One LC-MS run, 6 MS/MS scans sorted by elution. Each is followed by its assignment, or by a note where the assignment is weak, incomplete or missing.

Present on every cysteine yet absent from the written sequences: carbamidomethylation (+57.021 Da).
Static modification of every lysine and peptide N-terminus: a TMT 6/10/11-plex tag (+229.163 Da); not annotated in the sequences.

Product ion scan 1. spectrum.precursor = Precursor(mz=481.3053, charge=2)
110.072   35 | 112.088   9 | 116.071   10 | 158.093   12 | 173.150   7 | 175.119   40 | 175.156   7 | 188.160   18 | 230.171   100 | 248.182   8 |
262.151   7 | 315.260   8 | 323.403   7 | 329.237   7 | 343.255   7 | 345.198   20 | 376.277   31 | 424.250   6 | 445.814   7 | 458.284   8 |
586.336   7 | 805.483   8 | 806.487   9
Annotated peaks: nothing assigned
Rank 1: none found

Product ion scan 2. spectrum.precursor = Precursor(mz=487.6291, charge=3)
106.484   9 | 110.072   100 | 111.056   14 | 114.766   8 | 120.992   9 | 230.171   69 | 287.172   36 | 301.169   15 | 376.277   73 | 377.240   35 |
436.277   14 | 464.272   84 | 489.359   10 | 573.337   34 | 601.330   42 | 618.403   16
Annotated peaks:
y1: 376.277
y2: 489.359
y3: 618.403
b1: 377.240
b2: 464.272
b3: 601.330
b3++: 301.169
a2: 436.277
a3: 573.337
Imm-H: 110.072
cleaved tag: 230.171
Rank 1: FSHIQEIK picked at isotope +1
Probability correct: 75%

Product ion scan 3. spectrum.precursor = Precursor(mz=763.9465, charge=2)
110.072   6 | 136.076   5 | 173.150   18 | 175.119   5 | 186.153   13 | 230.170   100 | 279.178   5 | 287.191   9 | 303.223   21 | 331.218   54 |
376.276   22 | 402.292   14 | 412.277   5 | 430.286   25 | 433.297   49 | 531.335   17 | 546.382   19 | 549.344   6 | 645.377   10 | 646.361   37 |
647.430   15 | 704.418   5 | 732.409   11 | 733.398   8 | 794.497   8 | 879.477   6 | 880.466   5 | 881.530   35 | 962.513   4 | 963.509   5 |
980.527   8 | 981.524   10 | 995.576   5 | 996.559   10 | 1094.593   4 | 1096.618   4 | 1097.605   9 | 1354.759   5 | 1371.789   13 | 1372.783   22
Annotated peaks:
y1: 376.276
y2: 433.297
y3: 546.382
y4: 647.430
y5: 794.497
y6: 881.530
y7: 995.576
y8: 1096.618
b1: 331.218
b2: 430.286
b3: 531.335
b4: 645.377
b5: 732.409
b6: 879.477
b7: 980.527
b2-H2O: 412.277
b7-H2O: 962.513
a1: 303.223
a2: 402.292
a5: 704.418
cleaved tag: 230.170
b7-H2O isotope: 963.509
b7 isotope: 981.524
Rank 1: TVTNSFTIGK picked at isotope +1
Probability correct: 90%
Share of listed intensity explained: 71% | Residues the ladder does not order: none

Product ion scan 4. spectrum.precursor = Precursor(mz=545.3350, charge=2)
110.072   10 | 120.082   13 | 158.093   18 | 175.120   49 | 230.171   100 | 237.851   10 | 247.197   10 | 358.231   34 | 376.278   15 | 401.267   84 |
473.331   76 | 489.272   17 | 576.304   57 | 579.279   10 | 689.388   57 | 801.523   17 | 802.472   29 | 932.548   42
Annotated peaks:
y1: 175.120
b1: 358.231
b2: 489.272
b3: 576.304
b4: 689.388
b5: 802.472
y1-NH3: 158.093
cleaved tag: 230.171
Rank 1: QMSLLLR
Probability correct: 95%
Share of listed intensity explained: 56% | Protein match: ATP synthase subunit alpha (atp5fa1, Q08BA1) | Residues the ladder does not order: none

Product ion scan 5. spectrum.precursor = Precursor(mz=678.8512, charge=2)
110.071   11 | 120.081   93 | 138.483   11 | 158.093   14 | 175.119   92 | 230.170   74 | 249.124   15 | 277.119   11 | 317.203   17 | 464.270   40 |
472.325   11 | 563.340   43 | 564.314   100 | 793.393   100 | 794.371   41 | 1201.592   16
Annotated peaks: nothing assigned
Rank 1: no reliable match

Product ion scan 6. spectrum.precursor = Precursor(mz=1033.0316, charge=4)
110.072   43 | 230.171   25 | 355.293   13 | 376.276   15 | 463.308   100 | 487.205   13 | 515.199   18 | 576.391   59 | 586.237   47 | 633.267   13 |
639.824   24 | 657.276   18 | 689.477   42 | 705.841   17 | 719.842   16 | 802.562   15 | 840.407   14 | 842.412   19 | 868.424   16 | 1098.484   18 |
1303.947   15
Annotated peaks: nothing assigned
Rank 1: none found

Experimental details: Biological source: Danio rerio. Sample conditions: material: testis; time: 21 days exposure. Digestion: trypsin. The experiment used Q Exactive as its mass spectrometer.